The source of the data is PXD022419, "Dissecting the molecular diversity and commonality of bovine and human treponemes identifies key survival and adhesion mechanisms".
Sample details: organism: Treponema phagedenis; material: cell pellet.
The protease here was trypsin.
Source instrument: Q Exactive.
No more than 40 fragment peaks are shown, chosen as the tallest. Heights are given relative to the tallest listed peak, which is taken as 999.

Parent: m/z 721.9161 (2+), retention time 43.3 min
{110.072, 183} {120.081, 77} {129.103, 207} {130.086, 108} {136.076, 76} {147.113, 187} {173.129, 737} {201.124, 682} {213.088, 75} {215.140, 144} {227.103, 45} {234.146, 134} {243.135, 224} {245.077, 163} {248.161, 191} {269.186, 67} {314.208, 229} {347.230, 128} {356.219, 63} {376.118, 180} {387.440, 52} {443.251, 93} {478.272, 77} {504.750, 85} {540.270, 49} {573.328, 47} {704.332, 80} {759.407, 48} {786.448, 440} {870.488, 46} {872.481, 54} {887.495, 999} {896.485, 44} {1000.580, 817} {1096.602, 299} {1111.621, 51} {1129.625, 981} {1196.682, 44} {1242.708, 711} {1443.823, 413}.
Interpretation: SLLELTGRPEVTK
Confidence in the match: confident, 99%
PTMs: none
Chemical formula: C63H111N17O21
Calculated monoisotopic mass: 1441.8140 Da
From protein: Lipopolysaccharide transporter LptA (FUT82_04310, A0A0B7GYH7)
Precursor neutral mass: 1441.818 Da
Order taken from the database: S1-L2, G7-R8, P9-E10
Marked peaks:
mz,ion
129.103,y1-H2O
130.086,y1-NH3
147.113,y1
173.129,a2
201.124,b2
215.140,internal-LT
227.103,internal-PE
243.135,internal-LE
248.161,y2
314.208,b3
347.230,y3
356.219,internal-LLE
443.251,b4
573.328,y5
786.448,y7
887.495,y8
1000.580,y9
1096.602,b10
1111.621,y10-H2O
1129.625,y10
1242.708,y11